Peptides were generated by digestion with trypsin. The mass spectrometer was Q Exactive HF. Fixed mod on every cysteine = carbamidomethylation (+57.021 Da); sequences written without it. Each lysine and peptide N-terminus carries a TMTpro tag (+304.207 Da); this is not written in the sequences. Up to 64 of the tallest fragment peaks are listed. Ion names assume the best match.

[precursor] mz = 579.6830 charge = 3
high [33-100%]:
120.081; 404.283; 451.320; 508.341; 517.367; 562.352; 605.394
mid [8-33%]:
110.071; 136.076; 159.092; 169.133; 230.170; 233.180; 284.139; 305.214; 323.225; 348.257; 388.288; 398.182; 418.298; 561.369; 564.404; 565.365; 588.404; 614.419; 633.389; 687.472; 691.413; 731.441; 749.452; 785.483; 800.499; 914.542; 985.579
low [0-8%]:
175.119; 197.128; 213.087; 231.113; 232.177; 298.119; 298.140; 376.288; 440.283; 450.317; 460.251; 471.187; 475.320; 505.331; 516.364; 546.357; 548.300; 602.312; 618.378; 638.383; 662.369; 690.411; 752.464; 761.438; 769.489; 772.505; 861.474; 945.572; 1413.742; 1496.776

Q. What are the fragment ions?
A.
y1	451.32
y2	508.34
y3	605.39
y4	752.46
b1	404.28
b2	517.37
b3	614.42
b4	800.50
b5	914.54
b6	985.58
a1	376.29
a4	772.51
internal-PW	284.14
internal-PWN	398.18
imm. F	120.08
imm. W	159.09
cleaved tag	305.21

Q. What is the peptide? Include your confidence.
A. VLPWNAFPGK
Confidence: confident

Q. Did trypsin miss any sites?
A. Count: 0.